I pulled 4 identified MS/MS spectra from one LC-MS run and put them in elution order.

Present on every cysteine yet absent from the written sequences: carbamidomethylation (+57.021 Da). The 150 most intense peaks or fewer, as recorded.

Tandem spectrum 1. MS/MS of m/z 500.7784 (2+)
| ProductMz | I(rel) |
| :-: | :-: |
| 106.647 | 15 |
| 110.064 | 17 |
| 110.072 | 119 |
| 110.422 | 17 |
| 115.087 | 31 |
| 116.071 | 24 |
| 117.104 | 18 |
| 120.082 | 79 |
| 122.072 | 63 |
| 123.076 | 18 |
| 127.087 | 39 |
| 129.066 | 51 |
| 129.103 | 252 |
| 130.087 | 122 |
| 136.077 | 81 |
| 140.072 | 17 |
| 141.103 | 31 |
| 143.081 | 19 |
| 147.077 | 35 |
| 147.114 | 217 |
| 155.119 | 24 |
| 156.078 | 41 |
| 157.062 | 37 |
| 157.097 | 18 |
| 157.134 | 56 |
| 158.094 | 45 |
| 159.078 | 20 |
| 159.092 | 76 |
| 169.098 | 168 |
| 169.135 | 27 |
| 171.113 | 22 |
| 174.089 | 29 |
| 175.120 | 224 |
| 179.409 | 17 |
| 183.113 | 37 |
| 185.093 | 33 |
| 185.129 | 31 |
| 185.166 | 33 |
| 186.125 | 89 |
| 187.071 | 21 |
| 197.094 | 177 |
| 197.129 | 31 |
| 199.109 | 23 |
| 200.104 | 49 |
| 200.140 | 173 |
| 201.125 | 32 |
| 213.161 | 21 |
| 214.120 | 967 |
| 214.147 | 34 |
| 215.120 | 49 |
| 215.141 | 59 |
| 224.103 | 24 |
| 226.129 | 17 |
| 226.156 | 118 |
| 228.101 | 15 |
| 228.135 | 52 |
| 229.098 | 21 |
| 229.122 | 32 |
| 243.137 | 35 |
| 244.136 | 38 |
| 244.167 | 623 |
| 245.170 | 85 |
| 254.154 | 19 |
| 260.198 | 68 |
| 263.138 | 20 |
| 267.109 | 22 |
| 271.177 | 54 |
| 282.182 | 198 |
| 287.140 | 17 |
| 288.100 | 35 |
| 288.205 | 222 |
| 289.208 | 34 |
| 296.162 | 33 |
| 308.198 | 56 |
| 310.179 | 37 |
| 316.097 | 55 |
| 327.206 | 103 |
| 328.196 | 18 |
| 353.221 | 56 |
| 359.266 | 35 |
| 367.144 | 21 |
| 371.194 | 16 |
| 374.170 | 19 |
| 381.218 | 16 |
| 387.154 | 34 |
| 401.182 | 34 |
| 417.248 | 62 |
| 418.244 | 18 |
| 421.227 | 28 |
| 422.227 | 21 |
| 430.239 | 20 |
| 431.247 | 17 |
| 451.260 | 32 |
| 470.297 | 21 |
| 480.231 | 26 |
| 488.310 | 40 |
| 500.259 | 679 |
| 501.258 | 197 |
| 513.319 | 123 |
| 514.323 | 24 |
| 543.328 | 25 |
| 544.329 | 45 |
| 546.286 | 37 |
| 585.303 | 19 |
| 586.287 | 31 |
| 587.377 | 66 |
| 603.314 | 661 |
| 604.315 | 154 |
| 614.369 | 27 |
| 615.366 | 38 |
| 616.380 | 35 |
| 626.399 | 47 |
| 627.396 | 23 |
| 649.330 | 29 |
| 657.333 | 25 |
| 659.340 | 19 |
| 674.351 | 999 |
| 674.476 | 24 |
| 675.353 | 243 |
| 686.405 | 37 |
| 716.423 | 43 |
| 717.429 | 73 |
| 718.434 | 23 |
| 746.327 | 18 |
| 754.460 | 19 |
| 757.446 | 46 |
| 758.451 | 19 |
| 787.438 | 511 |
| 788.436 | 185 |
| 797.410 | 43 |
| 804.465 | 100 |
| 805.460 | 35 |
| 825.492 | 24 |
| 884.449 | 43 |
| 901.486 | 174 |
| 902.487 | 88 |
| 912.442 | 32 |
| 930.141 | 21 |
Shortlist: {"VNIAGEEIR": "99%"}
Chemical formula: C42H73N13O15; Bonds covered: 7 of 8; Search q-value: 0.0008; Precursor neutral mass: 999.542 Da
Assignments: int. AG at 129.066 | int. IA-CO at 157.134 | y1-NH3 at 158.094 | int. GE-CO at 159.078 | y1 at 175.120 | int. IA at 185.129 | a2 at 186.125 | int. GE at 187.071 | b2-NH3 at 197.094 | int. NI-CO at 200.140 | b2 at 214.120 | int. EI-CO at 215.141 | int. NI at 228.135 | int. EI at 243.137 | y2-NH3 at 271.177 | y2 at 288.205 | y2 isotope at 289.208 | b3-NH3 at 310.179 | b3 at 327.206 | int. IAGE at 371.194 | b4-NH3 at 381.218 | int. AGEE at 387.154 | y3 at 417.248 | y5-H2O at 585.303 | y5-NH3 at 586.287 | y5 at 603.314 | y5 isotope at 604.315 | y6 at 674.351 | y6 isotope at 675.353 | y7 at 787.438 | y7 isotope at 788.436 | y8-NH3 at 884.449 | y8 at 901.486 | y8 isotope at 902.487

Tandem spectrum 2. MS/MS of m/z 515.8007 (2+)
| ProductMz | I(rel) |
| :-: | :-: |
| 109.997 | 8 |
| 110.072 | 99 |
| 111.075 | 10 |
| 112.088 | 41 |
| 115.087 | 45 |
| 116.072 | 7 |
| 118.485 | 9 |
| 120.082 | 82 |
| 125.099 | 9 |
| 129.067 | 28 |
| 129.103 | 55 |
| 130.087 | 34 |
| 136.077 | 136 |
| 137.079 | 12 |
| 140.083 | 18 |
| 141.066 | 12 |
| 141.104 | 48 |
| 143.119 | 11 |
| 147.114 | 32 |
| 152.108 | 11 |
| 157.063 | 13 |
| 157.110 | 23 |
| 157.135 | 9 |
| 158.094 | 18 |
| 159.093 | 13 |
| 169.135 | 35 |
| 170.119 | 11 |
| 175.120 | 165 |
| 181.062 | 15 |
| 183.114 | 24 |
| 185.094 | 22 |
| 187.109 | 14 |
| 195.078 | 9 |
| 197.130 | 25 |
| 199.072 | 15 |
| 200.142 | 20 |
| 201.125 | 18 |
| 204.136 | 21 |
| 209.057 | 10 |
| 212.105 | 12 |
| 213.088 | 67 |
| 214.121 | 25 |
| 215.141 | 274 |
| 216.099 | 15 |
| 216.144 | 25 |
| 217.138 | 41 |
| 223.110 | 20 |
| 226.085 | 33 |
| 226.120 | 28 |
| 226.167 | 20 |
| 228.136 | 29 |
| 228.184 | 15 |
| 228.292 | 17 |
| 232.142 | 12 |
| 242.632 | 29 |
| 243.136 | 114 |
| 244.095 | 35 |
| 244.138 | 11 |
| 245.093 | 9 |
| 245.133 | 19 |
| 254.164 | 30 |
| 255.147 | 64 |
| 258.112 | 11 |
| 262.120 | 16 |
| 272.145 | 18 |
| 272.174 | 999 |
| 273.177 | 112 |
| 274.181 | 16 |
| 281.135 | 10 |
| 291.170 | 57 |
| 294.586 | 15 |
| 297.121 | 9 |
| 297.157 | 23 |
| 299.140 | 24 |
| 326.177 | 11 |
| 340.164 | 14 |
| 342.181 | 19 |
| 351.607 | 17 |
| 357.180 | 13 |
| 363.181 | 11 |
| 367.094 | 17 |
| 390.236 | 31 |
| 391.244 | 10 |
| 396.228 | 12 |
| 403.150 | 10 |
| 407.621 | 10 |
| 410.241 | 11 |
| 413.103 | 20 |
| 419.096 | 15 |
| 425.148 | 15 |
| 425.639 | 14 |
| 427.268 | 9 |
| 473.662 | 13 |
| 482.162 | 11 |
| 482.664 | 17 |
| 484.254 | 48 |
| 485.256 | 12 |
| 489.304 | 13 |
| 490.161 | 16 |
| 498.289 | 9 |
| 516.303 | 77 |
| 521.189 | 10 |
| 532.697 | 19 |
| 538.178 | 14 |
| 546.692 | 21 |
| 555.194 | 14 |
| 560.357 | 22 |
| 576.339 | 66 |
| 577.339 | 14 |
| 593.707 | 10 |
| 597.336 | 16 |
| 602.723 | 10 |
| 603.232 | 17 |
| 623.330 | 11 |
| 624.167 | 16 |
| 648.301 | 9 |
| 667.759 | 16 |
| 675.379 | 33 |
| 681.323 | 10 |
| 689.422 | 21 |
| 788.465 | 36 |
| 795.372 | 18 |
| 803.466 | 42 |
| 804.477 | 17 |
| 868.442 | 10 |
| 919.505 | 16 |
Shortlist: {"AGVNISVVSGK": "90%"}
Chemical formula: C44H79N13O15; Bonds covered: 9 of 10; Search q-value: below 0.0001; Precursor neutral mass: 1029.587 Da
Assignments: b2 at 129.067 | y1-H2O at 129.103 | y1-NH3 at 130.087 | y1 at 147.114 | y2-NH3 at 187.109 | a3 at 200.142 | y2 at 204.136 | b3 at 228.136 | y3 at 291.170 | b4 at 342.181 | y4 at 390.236 | y5 at 489.304 | y6 at 576.339 | y6 isotope at 577.339 | y7 at 689.422 | y8 at 803.466
Apparently also in the isolation window: IMIDLSGKR [z=2] - y1 at 175.120 | b2 at 245.133 | y5 at 560.357 | y6 at 675.379 | y7 at 788.465 | y8 at 919.505

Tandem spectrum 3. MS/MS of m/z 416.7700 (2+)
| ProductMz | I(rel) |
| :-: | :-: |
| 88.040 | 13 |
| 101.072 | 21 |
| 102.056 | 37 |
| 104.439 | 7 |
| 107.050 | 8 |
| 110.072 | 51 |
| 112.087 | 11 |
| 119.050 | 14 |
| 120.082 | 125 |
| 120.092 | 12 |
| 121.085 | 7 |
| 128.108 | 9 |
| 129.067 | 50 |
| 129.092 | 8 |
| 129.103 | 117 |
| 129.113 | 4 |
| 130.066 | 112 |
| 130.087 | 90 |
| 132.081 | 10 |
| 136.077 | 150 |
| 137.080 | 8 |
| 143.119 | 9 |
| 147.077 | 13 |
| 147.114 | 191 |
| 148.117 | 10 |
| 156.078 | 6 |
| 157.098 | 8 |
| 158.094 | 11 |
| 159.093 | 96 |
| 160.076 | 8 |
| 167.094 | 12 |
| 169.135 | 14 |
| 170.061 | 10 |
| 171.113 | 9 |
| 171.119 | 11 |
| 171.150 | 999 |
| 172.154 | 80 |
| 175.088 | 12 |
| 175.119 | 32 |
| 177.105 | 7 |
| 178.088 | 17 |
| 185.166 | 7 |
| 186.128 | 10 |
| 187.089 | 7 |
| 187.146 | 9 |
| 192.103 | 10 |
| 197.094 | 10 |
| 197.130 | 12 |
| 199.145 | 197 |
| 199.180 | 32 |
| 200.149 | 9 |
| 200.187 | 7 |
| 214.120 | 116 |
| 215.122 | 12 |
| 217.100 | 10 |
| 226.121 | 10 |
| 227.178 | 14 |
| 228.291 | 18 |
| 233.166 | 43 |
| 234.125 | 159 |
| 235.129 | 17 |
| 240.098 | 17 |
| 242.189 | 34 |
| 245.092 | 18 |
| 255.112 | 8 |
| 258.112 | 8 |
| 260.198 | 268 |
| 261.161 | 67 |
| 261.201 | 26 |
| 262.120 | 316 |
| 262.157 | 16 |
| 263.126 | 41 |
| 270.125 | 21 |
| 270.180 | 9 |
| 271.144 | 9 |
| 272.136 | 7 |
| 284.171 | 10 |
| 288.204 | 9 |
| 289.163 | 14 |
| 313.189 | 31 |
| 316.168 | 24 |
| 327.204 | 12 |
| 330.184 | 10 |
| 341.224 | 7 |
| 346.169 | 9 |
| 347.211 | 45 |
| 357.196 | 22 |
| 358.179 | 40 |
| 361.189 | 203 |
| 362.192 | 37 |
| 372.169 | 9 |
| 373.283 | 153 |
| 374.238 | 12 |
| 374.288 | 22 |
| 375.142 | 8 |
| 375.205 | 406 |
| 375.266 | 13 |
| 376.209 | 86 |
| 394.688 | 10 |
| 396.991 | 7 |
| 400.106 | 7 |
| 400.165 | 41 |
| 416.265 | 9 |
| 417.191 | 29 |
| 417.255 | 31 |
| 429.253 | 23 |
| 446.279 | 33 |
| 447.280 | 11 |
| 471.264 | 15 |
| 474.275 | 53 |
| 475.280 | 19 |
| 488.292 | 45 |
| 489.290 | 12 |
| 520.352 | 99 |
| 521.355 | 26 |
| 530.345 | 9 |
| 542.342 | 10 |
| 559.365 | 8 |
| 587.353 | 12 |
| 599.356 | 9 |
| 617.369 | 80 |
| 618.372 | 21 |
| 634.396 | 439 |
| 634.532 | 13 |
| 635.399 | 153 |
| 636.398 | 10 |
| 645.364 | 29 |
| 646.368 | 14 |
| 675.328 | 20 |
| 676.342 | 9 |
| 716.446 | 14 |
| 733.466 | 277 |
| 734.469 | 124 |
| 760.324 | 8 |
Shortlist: {"VVNFLLK": "99%"}
Chemical formula: C41H69N9O9; Bonds covered: 6 of 6; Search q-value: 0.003; Precursor neutral mass: 831.525 Da
Assignments: immonium F at 120.082 | immonium F isotope at 121.085 | y1-H2O at 129.103 | y1-NH3 at 130.087 | y1 at 147.114 | y1 isotope at 148.117 | a2 at 171.150 | a2 isotope at 172.154 | b2 at 199.145 | int. LL-CO at 199.180 | b2 isotope at 200.149 | int. VN at 214.120 | int. VN isotope at 215.122 | int. LL at 227.178 | int. FL-CO at 233.166 | int. NF-CO at 234.125 | int. NF-CO isotope at 235.129 | y2-H2O at 242.189 | y2 at 260.198 | int. FL at 261.161 | y2 isotope at 261.201 | int. NF at 262.120 | int. NF isotope at 263.126 | b3 at 313.189 | int. VNF at 361.189 | int. VNF isotope at 362.192 | y3 at 373.283 | y3 isotope at 374.288 | int. NFL at 375.205 | int. NFL isotope at 376.209 | int. VNFL at 474.275 | int. VNFL isotope at 475.280 | int. NFLL at 488.292 | y4 at 520.352 | y4 isotope at 521.355 | y5-NH3 at 617.369 | y5-NH3 isotope at 618.372 | y5 at 634.396 | y5 isotope at 635.399 | y5 2nd isotope at 636.398 | y6 at 733.466 | y6 isotope at 734.469

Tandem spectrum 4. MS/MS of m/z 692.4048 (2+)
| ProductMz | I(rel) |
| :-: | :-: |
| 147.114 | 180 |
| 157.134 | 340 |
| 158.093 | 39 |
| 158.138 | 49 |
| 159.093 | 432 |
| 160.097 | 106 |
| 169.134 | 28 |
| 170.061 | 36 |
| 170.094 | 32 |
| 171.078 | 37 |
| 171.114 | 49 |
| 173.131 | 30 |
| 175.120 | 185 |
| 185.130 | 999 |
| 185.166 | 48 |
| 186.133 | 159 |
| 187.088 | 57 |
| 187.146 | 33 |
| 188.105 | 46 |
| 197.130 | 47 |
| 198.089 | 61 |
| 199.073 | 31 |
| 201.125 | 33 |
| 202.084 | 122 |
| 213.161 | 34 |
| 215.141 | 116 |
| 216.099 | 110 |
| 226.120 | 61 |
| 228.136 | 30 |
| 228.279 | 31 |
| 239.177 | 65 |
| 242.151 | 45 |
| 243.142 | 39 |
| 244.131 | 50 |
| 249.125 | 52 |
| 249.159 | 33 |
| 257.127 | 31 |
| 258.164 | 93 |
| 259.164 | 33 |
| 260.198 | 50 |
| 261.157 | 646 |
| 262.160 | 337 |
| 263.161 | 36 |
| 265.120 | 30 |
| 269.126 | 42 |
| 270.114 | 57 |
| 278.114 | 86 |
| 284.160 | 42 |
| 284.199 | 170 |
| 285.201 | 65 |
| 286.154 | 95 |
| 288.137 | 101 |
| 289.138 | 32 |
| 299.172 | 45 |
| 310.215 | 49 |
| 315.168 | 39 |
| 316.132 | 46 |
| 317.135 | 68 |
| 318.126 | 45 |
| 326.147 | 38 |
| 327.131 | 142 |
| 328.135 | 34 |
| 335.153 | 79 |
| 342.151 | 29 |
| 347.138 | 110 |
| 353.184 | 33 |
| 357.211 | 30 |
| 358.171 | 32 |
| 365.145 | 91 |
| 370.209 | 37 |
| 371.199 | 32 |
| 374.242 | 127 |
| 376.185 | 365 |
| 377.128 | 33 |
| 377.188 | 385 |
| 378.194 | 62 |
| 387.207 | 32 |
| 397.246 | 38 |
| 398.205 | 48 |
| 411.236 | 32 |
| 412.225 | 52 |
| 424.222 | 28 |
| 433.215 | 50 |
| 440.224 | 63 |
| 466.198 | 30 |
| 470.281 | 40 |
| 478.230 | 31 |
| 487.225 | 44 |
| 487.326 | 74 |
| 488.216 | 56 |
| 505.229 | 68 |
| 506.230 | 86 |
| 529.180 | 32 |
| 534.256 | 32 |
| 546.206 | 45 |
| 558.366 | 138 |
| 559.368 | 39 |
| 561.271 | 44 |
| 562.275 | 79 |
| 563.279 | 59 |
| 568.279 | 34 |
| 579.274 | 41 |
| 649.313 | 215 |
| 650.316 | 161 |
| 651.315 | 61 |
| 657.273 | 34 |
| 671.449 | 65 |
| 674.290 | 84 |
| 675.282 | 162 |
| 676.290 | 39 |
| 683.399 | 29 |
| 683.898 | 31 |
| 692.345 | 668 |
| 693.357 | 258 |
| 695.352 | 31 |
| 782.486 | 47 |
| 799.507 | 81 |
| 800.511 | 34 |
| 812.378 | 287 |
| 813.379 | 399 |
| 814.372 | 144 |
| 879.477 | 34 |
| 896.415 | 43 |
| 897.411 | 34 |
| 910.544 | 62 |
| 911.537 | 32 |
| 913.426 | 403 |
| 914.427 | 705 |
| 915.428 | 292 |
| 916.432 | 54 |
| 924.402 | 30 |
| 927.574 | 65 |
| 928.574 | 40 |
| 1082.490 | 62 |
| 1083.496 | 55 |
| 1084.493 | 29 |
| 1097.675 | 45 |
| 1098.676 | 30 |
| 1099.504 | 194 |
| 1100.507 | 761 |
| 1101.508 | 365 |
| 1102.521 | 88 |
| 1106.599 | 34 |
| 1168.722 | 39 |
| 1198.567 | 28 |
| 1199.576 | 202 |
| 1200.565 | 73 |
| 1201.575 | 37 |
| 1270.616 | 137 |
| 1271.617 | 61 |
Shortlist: {"QSAGLQQIAINLK": "90%"}
Chemical formula: C60H106N18O19; Bonds covered: 10 of 12; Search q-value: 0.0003; Precursor neutral mass: 1382.795 Da
Assignments: y1 at 147.114 | a2 at 188.105 | b2-H2O at 198.089 | b2-NH3 at 199.073 | b2 at 216.099 | y2 at 260.198 | b3-H2O at 269.126 | b3-NH3 at 270.114 | b4-H2O at 326.147 | b4-NH3 at 327.131 | b4-NH3 isotope at 328.135 | y3-NH3 at 357.211 | y3 at 374.242 | y4 at 487.326 | y5 at 558.366 | y5 isotope at 559.368 | b6-NH3 at 568.279 | y6 at 671.449 | precursor-H2O++ at 683.399 | precursor-NH3++ at 683.898 | b7-H2O at 695.352 | y7-NH3 at 782.486 | y7 at 799.507 | y7 isotope at 800.511 | b9-H2O at 879.477 | y8-NH3 at 910.544 | y8 at 927.574 | y8 isotope at 928.574 | y10 at 1097.675 | y10 isotope at 1098.676 | b11-H2O at 1106.599 | y11 at 1168.722
Apparently also in the isolation window: IAVWTYSNLCR [z=2] - y1 at 175.120 | b2 at 185.130 | b3 at 284.199 | y2 at 335.153 | b4 at 470.281 | y5 at 649.313 | y6 at 812.378 | y7 at 913.426 | y8 at 1099.504

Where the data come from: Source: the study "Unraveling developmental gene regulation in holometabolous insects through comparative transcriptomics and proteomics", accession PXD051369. The origin of the sample is Bombyx mori. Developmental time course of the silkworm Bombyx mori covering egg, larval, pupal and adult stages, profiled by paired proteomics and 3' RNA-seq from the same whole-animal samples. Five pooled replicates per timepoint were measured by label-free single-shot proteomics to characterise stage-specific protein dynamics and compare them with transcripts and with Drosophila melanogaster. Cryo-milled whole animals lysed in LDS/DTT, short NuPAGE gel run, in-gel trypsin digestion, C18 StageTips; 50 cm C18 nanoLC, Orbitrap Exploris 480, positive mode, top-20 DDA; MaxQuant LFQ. Conditions of this sample: material: whole animal; time: egg, freshly laid (white); stage: egg. The digesting enzyme was trypsin. Precursors were fragmented using HCD; instrument: Orbitrap Exploris 480.